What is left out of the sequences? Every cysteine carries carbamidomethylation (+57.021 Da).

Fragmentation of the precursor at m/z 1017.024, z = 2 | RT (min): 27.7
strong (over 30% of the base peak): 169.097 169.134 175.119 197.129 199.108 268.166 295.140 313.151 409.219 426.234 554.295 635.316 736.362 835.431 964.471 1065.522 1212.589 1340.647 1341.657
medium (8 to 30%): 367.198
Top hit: VPAPTNLQFTEVTPESFR
Estimated confidence: 0.99
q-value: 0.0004
Source protein: Collagen alpha-1(XII) chain (Col12a1, Q60847)
Location: 1655-1672
Species: Mus musculus
Precursor neutral mass: 2032.033 Da
Annotated peaks: internal PA = 169.10; a2+ = 169.13; y1+ = 175.12; b2+ = 197.13; internal PT = 199.11; b3+ = 268.17; internal PTN-H2O = 295.14; internal PTN = 313.15; internal PAPT = 367.20; y3+ = 409.22; internal PTNL = 426.23; internal PTNLQ = 554.30; y5+ = 635.32; y6+ = 736.36; y7+ = 835.43; y8+ = 964.47; y9+ = 1065.52; y10+ = 1212.59; y11+ = 1340.65; y11+ 13C = 1341.66

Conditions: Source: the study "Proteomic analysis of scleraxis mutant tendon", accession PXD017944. Organism(s): Mus musculus. Conditions of this sample: material: plantaris tendon; genotype: scleraxis mutant; treatment: mechanical overload; time: 7 days overload; extract: 4 M guanidine-HCl soluble fraction. Digest: trypsin. The instrument used was Q Exactive.